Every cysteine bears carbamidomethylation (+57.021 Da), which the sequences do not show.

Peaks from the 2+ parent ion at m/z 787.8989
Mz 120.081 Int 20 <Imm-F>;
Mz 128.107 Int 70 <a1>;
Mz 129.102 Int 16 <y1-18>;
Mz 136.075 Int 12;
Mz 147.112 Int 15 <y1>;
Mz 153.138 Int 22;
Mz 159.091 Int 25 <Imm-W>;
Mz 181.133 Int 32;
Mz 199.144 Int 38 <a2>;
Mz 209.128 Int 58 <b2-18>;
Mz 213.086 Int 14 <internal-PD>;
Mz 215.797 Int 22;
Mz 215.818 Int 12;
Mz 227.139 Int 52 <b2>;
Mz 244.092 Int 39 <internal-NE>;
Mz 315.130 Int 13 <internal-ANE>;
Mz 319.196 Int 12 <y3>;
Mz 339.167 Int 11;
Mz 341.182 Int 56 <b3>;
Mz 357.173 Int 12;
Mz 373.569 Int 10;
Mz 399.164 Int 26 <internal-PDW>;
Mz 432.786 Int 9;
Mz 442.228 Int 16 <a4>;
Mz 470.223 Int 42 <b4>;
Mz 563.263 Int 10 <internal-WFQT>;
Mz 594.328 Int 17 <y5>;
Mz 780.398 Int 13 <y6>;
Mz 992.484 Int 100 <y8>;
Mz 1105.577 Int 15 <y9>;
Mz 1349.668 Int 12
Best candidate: [+42.0106]-LANELPDWFQTAK, strong, 85%; or another sequence or form, very weak, 15%
Modifications: acetylation on the N-terminus
From protein: Tight junction protein 2 (TJP2, Q9UDY2)
Protein positions: 747-759
Species: Homo sapiens
Precursor neutral mass: 1573.783 Da

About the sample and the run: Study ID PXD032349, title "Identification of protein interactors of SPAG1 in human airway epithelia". Source species: Homo sapiens. enzyme=trypsin. Setup: Q Exactive HF, HCD.